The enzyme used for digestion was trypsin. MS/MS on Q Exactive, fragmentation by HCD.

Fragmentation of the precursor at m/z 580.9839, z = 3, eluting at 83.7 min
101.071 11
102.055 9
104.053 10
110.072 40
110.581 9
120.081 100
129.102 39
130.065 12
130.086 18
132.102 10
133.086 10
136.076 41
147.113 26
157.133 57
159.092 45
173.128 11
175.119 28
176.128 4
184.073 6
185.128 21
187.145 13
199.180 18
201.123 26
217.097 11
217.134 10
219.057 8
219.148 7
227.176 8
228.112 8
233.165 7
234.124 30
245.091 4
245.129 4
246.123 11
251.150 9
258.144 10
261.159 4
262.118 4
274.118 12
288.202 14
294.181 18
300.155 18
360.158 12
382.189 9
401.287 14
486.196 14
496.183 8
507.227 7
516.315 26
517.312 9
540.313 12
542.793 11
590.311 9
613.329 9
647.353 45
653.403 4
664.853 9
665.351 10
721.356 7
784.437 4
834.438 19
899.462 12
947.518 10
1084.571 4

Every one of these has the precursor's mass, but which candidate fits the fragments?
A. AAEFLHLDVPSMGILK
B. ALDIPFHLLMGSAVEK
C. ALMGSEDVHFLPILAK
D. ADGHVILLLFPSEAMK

B, that is, ALDIPFHLLMGSAVEK. Matched ions (b and y): 2 for A, 10 for B, 2 for C and 2 for D.

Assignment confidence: high
Peak identities: [(147.113, "y1"), (590.311, "y6"), (721.356, "y7"), (834.438, "y8"), (947.518, "y9"), (1084.571, "y10"), (542.793, "y10 2+"), (664.853, "y12 2+"), (185.128, "b2"), (300.155, "b3"), (129.102, "y1-H2O"), (130.086, "y1-NH3"), (258.144, "y2-H2O"), (157.133, "a2"), (382.189, "internal PFH"), (102.055, "imm E"), (104.053, "imm M"), (110.072, "imm H"), (120.081, "imm F"), (665.351, "y12 2+ isotope")]